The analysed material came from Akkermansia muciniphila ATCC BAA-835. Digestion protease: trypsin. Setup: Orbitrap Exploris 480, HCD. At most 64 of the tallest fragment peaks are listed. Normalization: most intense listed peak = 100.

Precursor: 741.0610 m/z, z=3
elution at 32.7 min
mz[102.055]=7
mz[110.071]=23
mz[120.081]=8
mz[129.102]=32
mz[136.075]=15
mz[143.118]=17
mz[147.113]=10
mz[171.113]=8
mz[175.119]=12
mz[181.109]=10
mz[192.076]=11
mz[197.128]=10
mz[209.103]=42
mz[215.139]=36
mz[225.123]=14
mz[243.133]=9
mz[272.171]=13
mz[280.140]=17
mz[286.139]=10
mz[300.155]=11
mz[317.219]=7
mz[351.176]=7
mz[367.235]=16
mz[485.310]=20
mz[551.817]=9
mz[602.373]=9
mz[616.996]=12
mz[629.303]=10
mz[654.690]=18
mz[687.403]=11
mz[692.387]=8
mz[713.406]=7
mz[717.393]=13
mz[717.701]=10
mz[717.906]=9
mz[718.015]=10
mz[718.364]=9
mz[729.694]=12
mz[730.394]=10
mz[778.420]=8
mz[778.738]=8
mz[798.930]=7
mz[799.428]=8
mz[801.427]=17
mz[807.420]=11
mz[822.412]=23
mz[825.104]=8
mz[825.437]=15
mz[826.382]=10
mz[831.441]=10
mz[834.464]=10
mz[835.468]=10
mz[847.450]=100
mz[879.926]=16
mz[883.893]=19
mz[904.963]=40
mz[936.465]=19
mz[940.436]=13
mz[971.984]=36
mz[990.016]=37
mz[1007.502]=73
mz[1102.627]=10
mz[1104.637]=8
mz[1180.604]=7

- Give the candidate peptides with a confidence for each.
  ELGIDPYGARFDVTTTPAGLK
Confidence: fairly confident
Next best: none in contention

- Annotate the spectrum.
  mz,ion
102.06,a(1)
120.08,immonium F
129.10,y(1)-H2O
136.08,immonium Y
147.11,y(1)
215.14,a(2)
225.12,b(2)-H2O
243.13,b(2)
286.14,int(GID)
300.16,b(3)
317.22,y(3)
485.31,y(5)
687.40,y(7)
717.39,y(14)++
798.93,y(15)++
799.43,y(15)++ 13C
847.45,y(16)++
904.96,y(17)++
990.02,y(19)++

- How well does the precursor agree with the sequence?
  A theoretical m/z of 741.0548 puts the error at +8.3 ppm.

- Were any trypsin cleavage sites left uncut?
  Cleavage was missed after R10, for a total of 1.

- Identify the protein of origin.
  Lysine--tRNA ligase (lysS, B2UQ97), residues 29 to 49.